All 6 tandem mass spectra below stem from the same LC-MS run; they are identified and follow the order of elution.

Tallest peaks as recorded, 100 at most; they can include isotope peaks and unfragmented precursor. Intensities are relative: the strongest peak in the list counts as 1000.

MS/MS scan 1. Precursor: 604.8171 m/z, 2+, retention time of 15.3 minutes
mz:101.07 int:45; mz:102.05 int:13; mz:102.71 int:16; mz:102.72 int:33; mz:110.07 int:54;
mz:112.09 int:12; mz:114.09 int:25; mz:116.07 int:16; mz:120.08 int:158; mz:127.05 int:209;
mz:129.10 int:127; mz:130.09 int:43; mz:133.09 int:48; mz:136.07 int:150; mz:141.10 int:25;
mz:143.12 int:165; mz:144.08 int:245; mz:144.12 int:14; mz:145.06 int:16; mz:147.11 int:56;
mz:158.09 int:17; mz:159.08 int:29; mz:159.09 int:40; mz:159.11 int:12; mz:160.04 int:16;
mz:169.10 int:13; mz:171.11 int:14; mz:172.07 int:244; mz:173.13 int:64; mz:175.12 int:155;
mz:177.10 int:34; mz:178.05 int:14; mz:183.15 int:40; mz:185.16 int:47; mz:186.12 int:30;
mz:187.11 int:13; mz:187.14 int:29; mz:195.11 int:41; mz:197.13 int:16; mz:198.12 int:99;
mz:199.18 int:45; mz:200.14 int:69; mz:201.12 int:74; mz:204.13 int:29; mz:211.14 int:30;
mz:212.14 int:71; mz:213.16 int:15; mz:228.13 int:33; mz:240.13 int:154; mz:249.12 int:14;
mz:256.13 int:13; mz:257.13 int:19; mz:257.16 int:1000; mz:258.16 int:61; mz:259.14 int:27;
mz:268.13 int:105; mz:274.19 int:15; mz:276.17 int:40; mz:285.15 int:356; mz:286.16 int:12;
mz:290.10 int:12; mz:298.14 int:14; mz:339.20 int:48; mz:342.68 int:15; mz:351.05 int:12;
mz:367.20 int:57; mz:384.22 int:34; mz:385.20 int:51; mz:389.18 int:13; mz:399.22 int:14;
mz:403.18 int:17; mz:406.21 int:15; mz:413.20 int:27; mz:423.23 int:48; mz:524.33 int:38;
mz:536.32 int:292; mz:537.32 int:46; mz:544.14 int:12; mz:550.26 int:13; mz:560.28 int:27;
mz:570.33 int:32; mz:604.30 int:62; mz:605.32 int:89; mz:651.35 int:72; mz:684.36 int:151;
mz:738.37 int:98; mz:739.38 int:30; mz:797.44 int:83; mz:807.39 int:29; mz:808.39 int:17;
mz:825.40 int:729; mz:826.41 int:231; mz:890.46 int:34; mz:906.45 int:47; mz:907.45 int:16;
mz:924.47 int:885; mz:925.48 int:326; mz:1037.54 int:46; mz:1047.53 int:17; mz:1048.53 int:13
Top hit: (cam)-NLVSSDLFTR (fairly high)
Precursor error: -0.0 ppm
Fragment annotation: [(112.09, "R-NH3 immonium"), (120.08, "F immonium"), (144.08, "a1"), (158.09, "y1-NH3"), (159.11, "int. VS-CO"), (169.10, "int. VS-H2O"), (172.07, "b1"), (175.12, "y1"), (185.16, "int. LV-CO"), (187.11, "int. VS"), (213.16, "int. LV"), (249.12, "int. FT"), (257.16, "a2"), (258.16, "a2 13C"), (259.14, "y2-NH3"), (268.13, "b2-NH3"), (276.17, "y2"), (285.15, "b2"), (286.16, "b2 13C"), (290.10, "int. SSD"), (367.20, "b3-NH3"), (384.22, "b3"), (403.18, "int. SSDL"), (406.21, "y3-NH3"), (423.23, "y3"), (536.32, "y4"), (537.32, "y4 13C"), (738.37, "y6"), (739.38, "y6 13C"), (807.39, "y7-H2O"), (825.40, "y7"), (826.41, "y7 13C"), (906.45, "y8-H2O"), (907.45, "y8-H2O 13C"), (924.47, "y8"), (925.48, "y8 13C")]

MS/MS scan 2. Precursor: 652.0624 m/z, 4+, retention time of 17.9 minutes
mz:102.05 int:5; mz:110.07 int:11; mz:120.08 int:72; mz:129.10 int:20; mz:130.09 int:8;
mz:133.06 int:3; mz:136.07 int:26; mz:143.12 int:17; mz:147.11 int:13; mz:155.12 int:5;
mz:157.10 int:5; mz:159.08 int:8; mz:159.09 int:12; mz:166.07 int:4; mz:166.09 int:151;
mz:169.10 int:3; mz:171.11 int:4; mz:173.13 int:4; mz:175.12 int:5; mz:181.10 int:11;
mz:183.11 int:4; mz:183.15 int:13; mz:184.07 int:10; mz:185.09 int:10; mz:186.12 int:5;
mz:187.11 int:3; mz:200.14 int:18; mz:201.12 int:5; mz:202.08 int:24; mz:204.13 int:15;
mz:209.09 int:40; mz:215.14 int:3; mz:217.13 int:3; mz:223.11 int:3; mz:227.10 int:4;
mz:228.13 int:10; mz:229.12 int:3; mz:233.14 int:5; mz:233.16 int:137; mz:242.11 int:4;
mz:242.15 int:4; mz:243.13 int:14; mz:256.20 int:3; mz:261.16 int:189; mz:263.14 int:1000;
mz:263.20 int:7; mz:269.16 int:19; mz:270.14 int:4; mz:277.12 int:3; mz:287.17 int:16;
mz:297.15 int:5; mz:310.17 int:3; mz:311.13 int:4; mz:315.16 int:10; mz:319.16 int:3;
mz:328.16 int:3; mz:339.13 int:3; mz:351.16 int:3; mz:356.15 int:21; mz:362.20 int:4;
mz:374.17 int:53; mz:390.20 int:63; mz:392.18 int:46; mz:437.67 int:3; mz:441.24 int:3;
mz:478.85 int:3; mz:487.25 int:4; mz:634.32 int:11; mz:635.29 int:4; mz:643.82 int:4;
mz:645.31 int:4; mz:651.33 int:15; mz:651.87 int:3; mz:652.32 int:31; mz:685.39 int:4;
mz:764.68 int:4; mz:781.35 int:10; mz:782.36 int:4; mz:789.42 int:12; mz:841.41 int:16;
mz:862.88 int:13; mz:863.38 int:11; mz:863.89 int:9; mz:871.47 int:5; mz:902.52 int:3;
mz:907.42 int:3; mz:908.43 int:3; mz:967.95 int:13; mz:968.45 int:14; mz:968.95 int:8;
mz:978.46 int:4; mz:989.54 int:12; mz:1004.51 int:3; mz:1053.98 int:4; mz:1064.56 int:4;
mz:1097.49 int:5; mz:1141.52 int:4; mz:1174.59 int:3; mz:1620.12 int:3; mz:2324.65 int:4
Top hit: GGSLPSGNPIYSWFYHGTHGGIDGK selected as M+1 (fairly high)
Fragment annotation: [(110.07, "H immonium"), (120.08, "F immonium"), (129.10, "y1-H2O"), (130.09, "y1-NH3"), (136.07, "Y immonium"), (147.11, "y1"), (159.09, "W immonium"), (184.07, "b3-H2O"), (186.12, "y2-H2O"), (187.11, "y2-NH3"), (202.08, "b3"), (204.13, "y2"), (287.17, "a4"), (297.15, "b4-H2O"), (315.16, "b4"), (319.16, "y3"), (781.35, "y14^2"), (841.41, "y9"), (862.88, "y15^2"), (863.38, "y15^2 13C"), (863.89, "y15^2 13C2"), (967.95, "y17^2"), (968.45, "y17^2 13C"), (968.95, "y17^2 13C2"), (978.46, "y10"), (1141.52, "y11")]

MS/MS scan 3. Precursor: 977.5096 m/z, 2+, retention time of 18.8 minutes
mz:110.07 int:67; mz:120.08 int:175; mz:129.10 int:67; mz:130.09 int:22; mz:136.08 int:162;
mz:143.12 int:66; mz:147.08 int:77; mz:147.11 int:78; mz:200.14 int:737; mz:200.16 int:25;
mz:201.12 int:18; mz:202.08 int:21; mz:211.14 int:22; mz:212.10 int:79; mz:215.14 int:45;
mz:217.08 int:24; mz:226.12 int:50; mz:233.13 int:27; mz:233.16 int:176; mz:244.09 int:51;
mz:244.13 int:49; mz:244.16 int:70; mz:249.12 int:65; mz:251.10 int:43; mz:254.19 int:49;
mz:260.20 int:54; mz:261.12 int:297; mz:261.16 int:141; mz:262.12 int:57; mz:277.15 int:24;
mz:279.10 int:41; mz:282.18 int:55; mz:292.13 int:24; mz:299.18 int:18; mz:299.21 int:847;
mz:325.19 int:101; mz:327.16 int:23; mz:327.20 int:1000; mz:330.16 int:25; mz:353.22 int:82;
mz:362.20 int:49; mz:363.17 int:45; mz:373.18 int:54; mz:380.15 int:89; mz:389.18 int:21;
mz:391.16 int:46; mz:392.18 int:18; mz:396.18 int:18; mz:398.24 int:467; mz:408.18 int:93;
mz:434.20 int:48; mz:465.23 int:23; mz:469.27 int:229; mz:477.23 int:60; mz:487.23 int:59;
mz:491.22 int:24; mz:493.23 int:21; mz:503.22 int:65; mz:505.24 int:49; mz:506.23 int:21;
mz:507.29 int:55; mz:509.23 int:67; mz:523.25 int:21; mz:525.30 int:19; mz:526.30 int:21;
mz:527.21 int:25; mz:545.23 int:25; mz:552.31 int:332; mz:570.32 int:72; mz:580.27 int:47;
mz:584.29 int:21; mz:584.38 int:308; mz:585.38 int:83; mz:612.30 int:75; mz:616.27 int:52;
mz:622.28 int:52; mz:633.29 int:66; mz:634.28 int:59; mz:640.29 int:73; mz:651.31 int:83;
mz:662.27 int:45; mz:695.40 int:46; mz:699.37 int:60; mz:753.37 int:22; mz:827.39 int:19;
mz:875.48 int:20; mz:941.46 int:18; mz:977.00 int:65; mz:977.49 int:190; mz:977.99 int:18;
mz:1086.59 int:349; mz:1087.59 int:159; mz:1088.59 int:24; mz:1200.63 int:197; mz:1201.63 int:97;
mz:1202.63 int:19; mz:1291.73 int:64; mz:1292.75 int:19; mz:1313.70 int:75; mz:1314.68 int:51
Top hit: FLTDYINPNYQPNIIK selected as M+1 (high)
Fragment annotation: [(120.08, "F immonium"), (129.10, "y1-H2O"), (130.09, "y1-NH3"), (136.08, "Y immonium"), (147.11, "y1"), (233.16, "a2"), (260.20, "y2"), (261.16, "b2"), (325.19, "int. INP"), (330.16, "int. LTD"), (362.20, "b3"), (389.18, "int. YQP"), (392.18, "int. DYI"), (477.23, "b4"), (493.23, "int. LTDY"), (503.22, "int. PNYQ"), (584.38, "y5"), (585.38, "y5 13C"), (612.30, "a5"), (622.28, "b5-H2O"), (640.29, "b5"), (695.40, "y6-NH3"), (1086.59, "y9"), (1087.59, "y9 13C"), (1088.59, "y9 13C2"), (1200.63, "y10"), (1313.70, "y11")]

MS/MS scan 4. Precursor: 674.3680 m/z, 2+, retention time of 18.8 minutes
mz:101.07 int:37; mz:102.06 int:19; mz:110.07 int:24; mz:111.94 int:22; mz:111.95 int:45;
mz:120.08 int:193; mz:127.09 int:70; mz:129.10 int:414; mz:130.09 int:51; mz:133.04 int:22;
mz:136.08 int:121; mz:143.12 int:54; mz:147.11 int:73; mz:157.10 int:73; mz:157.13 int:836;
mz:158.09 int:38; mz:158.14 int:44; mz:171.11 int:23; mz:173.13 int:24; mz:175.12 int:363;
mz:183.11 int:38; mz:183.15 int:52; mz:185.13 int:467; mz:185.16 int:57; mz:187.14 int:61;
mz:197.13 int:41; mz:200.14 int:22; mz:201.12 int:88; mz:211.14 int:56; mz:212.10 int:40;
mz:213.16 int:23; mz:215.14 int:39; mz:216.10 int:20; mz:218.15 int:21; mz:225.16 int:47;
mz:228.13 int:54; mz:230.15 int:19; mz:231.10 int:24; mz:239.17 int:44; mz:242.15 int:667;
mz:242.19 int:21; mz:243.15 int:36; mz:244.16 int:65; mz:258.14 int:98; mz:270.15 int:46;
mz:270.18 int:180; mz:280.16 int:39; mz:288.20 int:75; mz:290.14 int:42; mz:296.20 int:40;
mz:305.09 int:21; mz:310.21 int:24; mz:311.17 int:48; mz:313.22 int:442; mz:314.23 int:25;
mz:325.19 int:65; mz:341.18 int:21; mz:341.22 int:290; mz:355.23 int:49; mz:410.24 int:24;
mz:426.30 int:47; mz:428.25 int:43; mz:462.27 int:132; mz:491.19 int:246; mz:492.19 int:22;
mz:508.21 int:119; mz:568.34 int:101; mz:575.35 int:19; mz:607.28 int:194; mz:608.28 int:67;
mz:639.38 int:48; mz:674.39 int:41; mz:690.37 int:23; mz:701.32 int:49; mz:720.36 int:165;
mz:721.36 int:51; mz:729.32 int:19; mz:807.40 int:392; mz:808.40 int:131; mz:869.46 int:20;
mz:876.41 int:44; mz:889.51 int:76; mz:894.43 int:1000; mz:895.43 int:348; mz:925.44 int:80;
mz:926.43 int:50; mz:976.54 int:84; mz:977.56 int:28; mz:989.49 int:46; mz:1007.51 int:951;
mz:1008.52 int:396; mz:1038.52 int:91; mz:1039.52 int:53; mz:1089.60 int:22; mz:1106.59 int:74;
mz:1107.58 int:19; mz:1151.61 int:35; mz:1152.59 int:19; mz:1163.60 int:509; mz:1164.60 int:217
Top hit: AIGVLSSLVW(diox)DR (fairly high)
Precursor error: +1.5 ppm
Fragment annotation: [(129.10, "int. GV-CO"), (143.12, "int. IG-CO"), (157.10, "int. GV"), (157.13, "a2"), (158.09, "y1-NH3"), (158.14, "a2 13C"), (171.11, "int. IG"), (173.13, "int. LS-CO"), (175.12, "y1"), (183.11, "int. LS-H2O"), (185.13, "b2"), (185.16, "int. VL-CO"), (201.12, "int. LS"), (213.16, "int. VL"), (242.15, "b3"), (243.15, "b3 13C"), (270.18, "int. IGV"), (290.14, "y2"), (313.22, "a4"), (314.23, "a4 13C"), (341.22, "b4"), (491.19, "y3-NH3"), (492.19, "y3-NH3 13C"), (508.21, "y3"), (607.28, "y4"), (608.28, "y4 13C"), (720.36, "y5"), (721.36, "y5 13C"), (807.40, "y6"), (808.40, "y6 13C"), (876.41, "y7-H2O"), (894.43, "y7"), (895.43, "y7 13C"), (989.49, "y8-H2O"), (1007.51, "y8"), (1008.52, "y8 13C"), (1163.60, "y10"), (1164.60, "y10 13C")]

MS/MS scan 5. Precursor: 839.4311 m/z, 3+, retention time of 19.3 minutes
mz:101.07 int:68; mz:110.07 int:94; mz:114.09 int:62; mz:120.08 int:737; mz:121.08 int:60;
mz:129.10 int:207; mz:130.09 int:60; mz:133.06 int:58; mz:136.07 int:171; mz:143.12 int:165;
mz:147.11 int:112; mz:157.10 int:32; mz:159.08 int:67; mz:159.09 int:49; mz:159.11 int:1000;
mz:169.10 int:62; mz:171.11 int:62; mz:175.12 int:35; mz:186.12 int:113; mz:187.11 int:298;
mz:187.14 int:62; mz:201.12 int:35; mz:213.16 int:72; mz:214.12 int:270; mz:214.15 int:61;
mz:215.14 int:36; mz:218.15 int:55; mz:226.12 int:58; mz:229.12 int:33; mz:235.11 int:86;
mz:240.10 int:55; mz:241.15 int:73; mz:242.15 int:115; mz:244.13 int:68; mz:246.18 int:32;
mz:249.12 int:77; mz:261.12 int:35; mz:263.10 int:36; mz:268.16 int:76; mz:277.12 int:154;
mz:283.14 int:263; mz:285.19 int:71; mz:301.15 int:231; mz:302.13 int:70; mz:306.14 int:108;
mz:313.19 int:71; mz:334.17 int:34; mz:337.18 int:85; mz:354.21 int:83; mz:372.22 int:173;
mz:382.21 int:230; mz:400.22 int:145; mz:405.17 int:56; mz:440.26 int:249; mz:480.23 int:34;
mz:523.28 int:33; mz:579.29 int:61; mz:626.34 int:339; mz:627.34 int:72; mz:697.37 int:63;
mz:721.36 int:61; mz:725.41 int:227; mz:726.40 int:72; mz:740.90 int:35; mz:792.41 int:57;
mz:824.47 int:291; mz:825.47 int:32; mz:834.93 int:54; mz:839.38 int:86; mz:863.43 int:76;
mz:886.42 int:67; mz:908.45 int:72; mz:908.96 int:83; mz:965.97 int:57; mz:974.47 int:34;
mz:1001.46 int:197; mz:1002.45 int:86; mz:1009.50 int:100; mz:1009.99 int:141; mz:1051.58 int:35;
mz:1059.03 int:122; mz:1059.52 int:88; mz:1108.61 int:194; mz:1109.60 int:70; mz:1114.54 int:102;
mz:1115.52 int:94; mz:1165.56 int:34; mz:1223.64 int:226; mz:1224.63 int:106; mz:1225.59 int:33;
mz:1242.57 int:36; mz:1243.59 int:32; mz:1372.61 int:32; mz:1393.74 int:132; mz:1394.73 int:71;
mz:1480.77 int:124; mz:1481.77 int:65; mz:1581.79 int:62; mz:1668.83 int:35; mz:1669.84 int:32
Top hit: SVGGVVSDFSTSGLDGNIVVWH(cam)VK (fairly high)
Precursor error: +0.3 ppm
Fragment annotation: [(110.07, "H immonium"), (120.08, "F immonium"), (121.08, "F immonium 13C"), (129.10, "y1-H2O"), (130.09, "y1-NH3"), (143.12, "int. GL-CO"), (147.11, "y1"), (157.10, "int. VG"), (159.09, "W immonium"), (159.11, "a2"), (169.10, "b2-H2O"), (171.11, "int. GL"), (187.11, "b2"), (201.12, "int. LD-CO"), (213.16, "int. IV"), (214.12, "int. VGG"), (226.12, "b3-H2O"), (229.12, "int. LD"), (235.11, "int. FS"), (244.13, "b3"), (246.18, "y2"), (263.10, "int. DF"), (283.14, "b4-H2O"), (301.15, "b4"), (302.13, "int. VSD"), (313.19, "int. VGGV"), (372.22, "a5"), (382.21, "b5-H2O"), (400.22, "b5"), (440.26, "y3"), (480.23, "int. VWH(cam)"), (626.34, "y4"), (697.37, "y12^2"), (725.41, "y5"), (740.90, "y13^2"), (824.47, "y6"), (834.93, "y15^2"), (908.45, "y16^2"), (908.96, "y16^2 13C"), (965.97, "y17^2"), (1009.50, "y18^2"), (1009.99, "y18^2 13C"), (1051.58, "y8"), (1059.03, "y19^2"), (1108.61, "y9"), (1165.56, "y22^2"), (1223.64, "y10"), (1393.74, "y12"), (1480.77, "y13"), (1481.77, "y13 13C")]

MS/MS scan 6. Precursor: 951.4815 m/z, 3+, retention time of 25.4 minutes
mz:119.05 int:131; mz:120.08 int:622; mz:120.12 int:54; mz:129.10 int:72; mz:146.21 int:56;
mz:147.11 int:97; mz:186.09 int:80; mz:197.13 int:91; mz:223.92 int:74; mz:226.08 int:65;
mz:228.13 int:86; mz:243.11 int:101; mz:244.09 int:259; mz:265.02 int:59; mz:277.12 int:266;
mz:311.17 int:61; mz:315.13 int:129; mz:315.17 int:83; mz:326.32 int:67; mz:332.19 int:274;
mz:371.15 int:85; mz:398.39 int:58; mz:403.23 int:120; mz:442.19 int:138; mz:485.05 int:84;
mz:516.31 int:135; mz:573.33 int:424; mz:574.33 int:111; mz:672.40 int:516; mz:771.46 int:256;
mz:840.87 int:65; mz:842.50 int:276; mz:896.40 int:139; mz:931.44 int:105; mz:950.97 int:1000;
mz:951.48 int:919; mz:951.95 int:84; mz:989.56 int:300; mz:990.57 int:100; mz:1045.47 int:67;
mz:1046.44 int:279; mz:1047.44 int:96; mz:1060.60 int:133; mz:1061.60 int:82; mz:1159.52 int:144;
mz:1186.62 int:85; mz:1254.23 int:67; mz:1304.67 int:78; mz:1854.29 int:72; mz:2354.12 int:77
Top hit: NAGINM(ox)SQVDLFEINEAFAVVGLANAK selected as M+1 (fairly high); alternatively NAGINM(ox)SQVDLFEIN(deam)EAFAVVGLANAK (very low)
Either deamidation, or the instrument picked a heavier isotope.
Fragment annotation for the leading candidate: [(120.08, "F immonium"), (129.10, "y1-H2O"), (147.11, "y1"), (186.09, "b2"), (226.08, "b3-NH3"), (228.13, "int. IN"), (243.11, "b3"), (244.09, "int. NE"), (277.12, "int. FE"), (315.13, "int. NEA"), (315.17, "y3-NH3"), (332.19, "y3"), (403.23, "y4"), (516.31, "y5"), (573.33, "y6"), (672.40, "y7"), (771.46, "y8"), (842.50, "y9"), (931.44, "b9"), (989.56, "y10"), (990.57, "y10 13C"), (1046.44, "b10"), (1047.44, "b10 13C"), (1060.60, "y11"), (1061.60, "y11 13C"), (1159.52, "b11")]

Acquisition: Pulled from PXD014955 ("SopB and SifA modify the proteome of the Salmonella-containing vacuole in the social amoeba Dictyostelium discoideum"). Species in the dataset: Dictyostelium discoideum and Salmonella enterica subsp. enterica serovar Typhimurium str. 14028S. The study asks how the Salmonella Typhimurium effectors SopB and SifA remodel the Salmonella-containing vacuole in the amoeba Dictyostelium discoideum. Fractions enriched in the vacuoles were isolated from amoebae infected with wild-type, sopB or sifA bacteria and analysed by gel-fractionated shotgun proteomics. Sample details: fraction: gel slice 6. Peptides were generated by digestion with trypsin. MS instrument: Q Exactive | fragmentation: HCD.